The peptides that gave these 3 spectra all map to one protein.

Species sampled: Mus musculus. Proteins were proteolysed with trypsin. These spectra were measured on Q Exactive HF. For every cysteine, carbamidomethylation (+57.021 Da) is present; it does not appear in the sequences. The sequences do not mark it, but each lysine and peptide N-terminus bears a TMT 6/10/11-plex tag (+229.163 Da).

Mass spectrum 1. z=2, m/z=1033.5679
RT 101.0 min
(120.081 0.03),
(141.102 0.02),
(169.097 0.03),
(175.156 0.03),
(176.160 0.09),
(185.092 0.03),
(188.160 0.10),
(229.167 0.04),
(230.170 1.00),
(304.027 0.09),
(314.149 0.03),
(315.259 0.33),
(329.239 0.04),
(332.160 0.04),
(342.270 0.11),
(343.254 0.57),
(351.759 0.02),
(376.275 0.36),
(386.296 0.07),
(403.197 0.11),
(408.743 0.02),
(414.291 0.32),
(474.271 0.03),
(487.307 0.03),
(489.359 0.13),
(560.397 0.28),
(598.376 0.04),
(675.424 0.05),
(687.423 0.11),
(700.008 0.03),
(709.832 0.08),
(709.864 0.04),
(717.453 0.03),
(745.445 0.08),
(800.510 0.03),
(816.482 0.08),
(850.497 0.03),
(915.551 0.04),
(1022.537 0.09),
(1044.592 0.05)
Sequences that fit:
  IAPSFAVESMEDALK	99%
Fragment matches: 120.081 imm F; 141.102 AP-28 internal; 169.097 AP internal; 185.092 PS internal; 230.170 intact tag; 314.149 PSF-18 internal; 315.259 a1; 332.160 PSF internal; 343.254 b1; 376.275 y1; 386.296 a2; 403.197 APSF internal; 414.291 b2; 489.359 y2; 560.397 y3; 598.376 b4; 675.424 y4; 717.453 a5; 745.445 b5; 816.482 b6; 915.551 b7; 1022.537 y7; 1044.592 b8

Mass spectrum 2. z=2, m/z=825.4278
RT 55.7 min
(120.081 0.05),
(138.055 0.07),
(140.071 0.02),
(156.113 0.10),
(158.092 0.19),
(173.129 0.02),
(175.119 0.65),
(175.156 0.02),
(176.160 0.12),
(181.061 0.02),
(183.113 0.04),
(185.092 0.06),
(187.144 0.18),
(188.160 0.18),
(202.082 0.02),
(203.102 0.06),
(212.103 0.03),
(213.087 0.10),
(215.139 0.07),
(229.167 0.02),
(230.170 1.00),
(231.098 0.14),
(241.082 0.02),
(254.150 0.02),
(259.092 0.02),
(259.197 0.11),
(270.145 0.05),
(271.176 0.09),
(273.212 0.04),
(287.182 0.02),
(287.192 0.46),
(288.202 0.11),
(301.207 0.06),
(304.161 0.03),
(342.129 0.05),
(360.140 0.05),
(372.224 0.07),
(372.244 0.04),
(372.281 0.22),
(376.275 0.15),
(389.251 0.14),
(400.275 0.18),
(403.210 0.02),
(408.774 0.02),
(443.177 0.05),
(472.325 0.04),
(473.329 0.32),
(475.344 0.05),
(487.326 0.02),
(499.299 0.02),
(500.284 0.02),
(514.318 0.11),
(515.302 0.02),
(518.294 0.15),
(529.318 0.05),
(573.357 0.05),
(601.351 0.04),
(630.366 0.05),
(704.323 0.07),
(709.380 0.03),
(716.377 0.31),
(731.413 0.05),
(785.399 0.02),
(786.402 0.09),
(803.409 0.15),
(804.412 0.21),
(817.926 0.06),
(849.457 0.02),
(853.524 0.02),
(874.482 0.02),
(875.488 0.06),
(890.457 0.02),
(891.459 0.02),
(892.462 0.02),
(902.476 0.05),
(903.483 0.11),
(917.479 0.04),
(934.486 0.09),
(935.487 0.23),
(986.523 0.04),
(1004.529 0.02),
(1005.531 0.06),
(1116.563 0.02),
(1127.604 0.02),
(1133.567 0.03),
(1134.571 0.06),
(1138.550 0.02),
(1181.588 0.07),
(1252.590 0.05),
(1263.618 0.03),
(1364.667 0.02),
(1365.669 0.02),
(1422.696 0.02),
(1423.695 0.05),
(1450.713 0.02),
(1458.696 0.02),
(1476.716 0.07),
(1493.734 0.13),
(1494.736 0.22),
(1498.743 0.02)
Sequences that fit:
  GLNSDSVTEETLR	99%
Fragment matches: 158.092 y1-17; 175.119 y1; 230.170 intact tag; 259.197 a1; 271.176 y2-17; 287.192 b1; 288.202 y2; 342.129 TEE-18 internal; 360.140 TEE internal; 372.224 y3-17; 372.281 a2; 389.251 y3; 400.275 b2; 500.284 y4-18; 514.318 b3; 518.294 y4; 573.357 a4; 601.351 b4; 716.377 b5; 785.399 b6-18; 803.409 b6; 874.482 a7; 902.476 b7; 934.486 y8

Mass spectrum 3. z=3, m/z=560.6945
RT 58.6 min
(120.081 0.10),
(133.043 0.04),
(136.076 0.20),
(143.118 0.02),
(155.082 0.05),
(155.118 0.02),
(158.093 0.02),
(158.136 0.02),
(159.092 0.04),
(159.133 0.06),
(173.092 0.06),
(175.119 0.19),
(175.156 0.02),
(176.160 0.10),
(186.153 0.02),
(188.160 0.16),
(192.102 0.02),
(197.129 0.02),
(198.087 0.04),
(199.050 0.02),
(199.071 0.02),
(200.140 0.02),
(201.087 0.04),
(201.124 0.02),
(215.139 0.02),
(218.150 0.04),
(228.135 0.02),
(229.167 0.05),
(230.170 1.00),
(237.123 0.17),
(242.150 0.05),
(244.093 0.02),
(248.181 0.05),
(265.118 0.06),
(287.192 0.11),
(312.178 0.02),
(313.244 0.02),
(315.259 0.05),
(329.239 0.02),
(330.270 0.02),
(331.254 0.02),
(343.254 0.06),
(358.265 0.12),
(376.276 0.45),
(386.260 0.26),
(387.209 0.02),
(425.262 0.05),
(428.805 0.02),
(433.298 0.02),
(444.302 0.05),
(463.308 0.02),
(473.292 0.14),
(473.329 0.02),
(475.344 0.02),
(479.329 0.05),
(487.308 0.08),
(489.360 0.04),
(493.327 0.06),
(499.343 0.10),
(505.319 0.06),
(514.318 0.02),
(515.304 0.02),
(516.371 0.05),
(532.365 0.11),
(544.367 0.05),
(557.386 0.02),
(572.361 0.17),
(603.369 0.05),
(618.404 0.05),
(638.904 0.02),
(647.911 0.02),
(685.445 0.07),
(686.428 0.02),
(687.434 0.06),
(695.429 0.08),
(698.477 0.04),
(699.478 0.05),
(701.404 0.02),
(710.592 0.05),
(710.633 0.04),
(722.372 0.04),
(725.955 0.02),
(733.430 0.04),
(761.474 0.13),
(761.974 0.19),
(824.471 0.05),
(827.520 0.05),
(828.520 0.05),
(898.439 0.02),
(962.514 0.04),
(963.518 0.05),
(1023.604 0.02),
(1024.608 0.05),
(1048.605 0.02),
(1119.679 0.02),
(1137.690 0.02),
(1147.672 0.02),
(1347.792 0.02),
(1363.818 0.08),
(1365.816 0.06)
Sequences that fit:
  GVLKEYGVK	99%
Fragment matches: 136.076 imm Y; 230.170 intact tag; 287.192 b1; 358.265 a2; 376.276 y1; 386.260 b2; 428.805 b4^2; 475.344 y2; 493.327 b5^2; 499.343 b3; 532.365 y3; 603.369 b7^2; 638.904 y7-18^2; 647.911 y7^2; 695.429 y4; 824.471 y5

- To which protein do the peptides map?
  Carbamoyl-phosphate synthase [ammonia], mitochondrial (Cps1, Q8C196).

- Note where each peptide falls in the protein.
  GVLKEYGVK (524-532), IAPSFAVESMEDALK (561-575), GLNSDSVTEETLR (893-905).

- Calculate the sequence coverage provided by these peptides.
  They cover 37 of 1500 residues (2%).